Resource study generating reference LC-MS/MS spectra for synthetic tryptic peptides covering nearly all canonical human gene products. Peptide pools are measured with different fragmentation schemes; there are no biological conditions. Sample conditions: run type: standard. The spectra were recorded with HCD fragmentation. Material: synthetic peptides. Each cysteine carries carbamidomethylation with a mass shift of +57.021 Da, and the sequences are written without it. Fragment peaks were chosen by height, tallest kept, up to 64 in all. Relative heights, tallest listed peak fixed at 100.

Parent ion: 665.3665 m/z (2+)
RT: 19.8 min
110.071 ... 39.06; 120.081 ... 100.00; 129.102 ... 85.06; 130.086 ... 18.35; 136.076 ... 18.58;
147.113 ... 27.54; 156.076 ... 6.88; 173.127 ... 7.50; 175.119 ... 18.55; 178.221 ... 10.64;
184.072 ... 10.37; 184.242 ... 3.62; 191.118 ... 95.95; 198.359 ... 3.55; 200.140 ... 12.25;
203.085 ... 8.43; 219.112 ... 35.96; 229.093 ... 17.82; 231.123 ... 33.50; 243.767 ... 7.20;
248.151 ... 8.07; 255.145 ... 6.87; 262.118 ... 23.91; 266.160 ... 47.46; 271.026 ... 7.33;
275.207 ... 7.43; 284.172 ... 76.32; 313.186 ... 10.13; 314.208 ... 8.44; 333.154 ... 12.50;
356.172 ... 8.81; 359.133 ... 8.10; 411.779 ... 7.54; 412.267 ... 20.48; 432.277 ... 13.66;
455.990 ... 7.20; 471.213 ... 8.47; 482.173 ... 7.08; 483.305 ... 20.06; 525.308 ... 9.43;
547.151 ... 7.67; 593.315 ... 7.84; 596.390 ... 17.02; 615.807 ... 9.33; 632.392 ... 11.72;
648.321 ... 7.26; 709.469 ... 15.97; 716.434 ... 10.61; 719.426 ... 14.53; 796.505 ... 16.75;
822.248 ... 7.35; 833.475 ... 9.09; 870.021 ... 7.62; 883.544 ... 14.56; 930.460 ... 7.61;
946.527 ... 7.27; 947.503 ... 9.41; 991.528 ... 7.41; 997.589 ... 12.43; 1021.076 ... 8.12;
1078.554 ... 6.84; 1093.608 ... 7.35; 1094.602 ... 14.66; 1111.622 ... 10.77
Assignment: AFNNSSILAKHK - 99%
Mods: none
Formula: C59H96N18O17
Theoretical neutral mass: 1328.7201 Da
Error: -1.2 ppm
Matched intensity: 66%
Backbone bonds with an ion: 10 of 11
Measured neutral mass: 1328.718 Da
Residues the ladder does not order: A1-F2
Fragment assignments:
120.081,imm F
191.118,a2
129.102,y1-H2O
284.172,y2
266.160,y2-H2O
110.071,imm H
219.112,b2
147.113,y1
262.118,int FN
412.267,y3
483.305,y4
130.086,y1-NH3
229.093,int NN
596.390,y5
796.505,y7
709.469,y6
1094.602,y10-NH3
883.544,y8
333.154,b3
997.589,y9
200.140,int AK
1111.622,y10
314.208,int SIL
1093.608,y10-H2O